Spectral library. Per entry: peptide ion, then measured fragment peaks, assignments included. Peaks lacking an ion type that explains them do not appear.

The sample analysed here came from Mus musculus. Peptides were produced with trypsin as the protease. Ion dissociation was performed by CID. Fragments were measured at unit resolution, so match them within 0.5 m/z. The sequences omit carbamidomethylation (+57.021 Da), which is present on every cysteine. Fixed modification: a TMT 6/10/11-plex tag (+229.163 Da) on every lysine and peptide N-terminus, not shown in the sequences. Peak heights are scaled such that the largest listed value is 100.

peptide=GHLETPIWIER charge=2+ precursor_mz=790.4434
396.38(35) a2
424.33(49) b2
537.40(43) b3
582.68(48) b8++
666.43(100) b4
749.49(25) b5-H2O
767.50(67) b5
813.45(40) y6
914.56(80) y7
977.66(49) b7
1043.63(47) y8
1156.78(34) y9
Confidence: 0.99